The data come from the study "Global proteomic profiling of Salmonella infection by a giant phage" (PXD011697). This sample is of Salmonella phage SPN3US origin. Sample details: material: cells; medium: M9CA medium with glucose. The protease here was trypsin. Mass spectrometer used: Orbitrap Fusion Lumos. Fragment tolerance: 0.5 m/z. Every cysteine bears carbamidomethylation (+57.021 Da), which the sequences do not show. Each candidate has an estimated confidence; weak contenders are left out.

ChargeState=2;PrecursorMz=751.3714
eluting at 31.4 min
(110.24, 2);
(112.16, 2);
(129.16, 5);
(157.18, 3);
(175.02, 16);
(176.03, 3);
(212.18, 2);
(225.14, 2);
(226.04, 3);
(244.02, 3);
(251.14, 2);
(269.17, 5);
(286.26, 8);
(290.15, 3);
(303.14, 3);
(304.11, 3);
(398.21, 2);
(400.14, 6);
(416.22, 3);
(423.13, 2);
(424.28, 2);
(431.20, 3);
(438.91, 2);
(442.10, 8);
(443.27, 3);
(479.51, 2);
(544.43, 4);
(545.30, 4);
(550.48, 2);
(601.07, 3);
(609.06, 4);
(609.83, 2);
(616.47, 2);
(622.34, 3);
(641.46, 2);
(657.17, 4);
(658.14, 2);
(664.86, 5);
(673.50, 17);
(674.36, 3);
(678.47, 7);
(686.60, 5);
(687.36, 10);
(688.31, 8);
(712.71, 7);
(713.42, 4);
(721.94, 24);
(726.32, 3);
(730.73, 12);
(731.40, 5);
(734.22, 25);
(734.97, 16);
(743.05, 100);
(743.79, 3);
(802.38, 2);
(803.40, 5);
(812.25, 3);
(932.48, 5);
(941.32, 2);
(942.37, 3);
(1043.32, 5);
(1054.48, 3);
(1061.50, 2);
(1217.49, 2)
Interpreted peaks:
y1: 175.02
y2: 303.14
y3: 431.20
y4: 544.43
y5: 673.50
y6: 802.38
y1-H2O: 157.18
b2-NH3: 269.17
b8-NH3: 1054.48
y5 isotope: 674.36
Suggested sequence: ERREEEELQQR, probability 99%
Intensity explained: 14%; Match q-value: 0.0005; Measured neutral mass: 1500.728 Da; Order not fixed by the main ion series: E1-E5